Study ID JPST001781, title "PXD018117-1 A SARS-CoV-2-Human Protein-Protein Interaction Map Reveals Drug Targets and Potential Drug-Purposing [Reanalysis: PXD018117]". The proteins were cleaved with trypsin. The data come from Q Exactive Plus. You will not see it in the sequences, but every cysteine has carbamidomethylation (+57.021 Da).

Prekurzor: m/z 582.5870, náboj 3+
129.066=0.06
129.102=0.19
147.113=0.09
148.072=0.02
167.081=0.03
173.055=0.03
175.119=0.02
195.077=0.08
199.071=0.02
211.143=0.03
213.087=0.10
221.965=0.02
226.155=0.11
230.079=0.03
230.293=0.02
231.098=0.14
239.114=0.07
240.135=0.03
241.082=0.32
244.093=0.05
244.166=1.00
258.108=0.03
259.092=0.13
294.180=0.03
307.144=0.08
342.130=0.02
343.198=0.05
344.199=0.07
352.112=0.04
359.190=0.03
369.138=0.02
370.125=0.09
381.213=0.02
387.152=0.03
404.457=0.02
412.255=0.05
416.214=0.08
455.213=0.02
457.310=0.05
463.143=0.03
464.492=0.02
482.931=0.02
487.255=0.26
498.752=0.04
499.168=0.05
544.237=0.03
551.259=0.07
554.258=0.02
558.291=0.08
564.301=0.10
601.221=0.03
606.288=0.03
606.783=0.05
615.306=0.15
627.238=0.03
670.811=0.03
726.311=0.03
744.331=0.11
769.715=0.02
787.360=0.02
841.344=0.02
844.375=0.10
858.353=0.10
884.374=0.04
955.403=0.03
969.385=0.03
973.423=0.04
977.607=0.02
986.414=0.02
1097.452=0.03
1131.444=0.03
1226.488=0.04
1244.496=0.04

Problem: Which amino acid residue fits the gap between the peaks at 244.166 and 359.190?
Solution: Here the gap is 115.024, a match for aspartate (D) with its residue mass of 115.027.

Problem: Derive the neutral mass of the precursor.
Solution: (m/z − 1.00728) × 3 = 1744.739 Da.

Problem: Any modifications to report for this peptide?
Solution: Nope.

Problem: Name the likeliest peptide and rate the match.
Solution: EEEEQKEGGDGAAGDPK, probability 99%

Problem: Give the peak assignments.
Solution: 129.066: int. GA | 129.102: y1-H2O | 147.113: y1 | 173.055: int. GD | 213.087: int. DP | 226.155: y2-H2O | 230.079: int. GGD | 231.098: a2 | 241.082: b2-H2O | 244.093: int. EGG | 244.166: y2 | 258.108: int. EQ | 259.092: b2 | 359.190: y3 | 369.138: int. EEQ-H2O | 370.125: b3-H2O | 387.152: int. EEQ | 416.214: y4 | 487.255: y5 | 499.168: b4-H2O | 551.259: y12^2 | 558.291: y6 | 606.288: y13-H2O^2 | 606.783: y13-NH3^2 | 615.306: y7 | 627.238: b5-H2O | 670.811: y14-H2O^2 | 744.331: y15^2 | 787.360: y9 | 844.375: y10 | 884.374: b7-H2O | 955.403: y11-H2O | 973.423: y11 | 1131.444: b10